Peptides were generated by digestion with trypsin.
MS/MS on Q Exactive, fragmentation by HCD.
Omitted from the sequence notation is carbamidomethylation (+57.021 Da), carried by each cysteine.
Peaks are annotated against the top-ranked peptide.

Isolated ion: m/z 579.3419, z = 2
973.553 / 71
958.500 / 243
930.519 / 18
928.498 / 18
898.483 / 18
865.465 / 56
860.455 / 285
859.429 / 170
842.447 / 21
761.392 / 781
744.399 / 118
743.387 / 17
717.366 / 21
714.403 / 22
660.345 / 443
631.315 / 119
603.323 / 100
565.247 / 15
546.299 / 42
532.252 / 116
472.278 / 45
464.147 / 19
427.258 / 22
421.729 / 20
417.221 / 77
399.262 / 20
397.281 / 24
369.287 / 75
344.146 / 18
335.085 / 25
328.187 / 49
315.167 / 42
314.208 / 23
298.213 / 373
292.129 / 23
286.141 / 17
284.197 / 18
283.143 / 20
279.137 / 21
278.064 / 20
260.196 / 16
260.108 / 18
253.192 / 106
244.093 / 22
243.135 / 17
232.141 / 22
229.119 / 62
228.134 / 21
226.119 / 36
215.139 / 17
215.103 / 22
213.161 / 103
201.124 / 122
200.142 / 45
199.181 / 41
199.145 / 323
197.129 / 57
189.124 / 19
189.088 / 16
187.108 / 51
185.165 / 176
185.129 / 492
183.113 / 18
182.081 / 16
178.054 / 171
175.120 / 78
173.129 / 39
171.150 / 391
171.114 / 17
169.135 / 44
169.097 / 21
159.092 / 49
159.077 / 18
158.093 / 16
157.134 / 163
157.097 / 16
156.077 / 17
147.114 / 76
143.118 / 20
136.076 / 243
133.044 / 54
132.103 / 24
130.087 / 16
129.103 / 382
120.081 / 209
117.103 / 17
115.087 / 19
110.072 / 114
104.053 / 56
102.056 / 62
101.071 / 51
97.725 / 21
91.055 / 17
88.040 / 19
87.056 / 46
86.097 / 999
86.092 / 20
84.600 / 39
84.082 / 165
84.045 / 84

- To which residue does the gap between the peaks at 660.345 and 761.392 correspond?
  The peaks are 101.047 apart, matching threonine (T) with residue mass 101.048.

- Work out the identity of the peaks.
  Imm-L/I = 86.097, y9 = 761.392, b2 = 185.129, y8 = 660.345, b3 = 298.213, y10 = 860.455, internal-LV-CO = 185.165, a2 = 157.134, internal-VT = 201.124, internal-LV = 213.161, y7 = 603.323, y1 = 175.120, a4 = 369.287, y11 = 973.553, internal-VTGG = 315.167, y6 = 546.299, internal-VT-CO = 173.129, b4 = 397.281, internal-LVT = 314.208, y2 = 232.141, y10-H2O = 842.447, internal-GIG = 228.134, y10-H2O²⁺ = 421.729, internal-GI-CO = 143.118, internal-VT-H2O = 183.113, internal-ALV = 284.197, internal-TG = 159.077, internal-GI = 171.114, y9-H2O = 743.387, y1-NH3 = 158.093

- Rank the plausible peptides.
  LALVTGGGSGIGR (very high, 99%)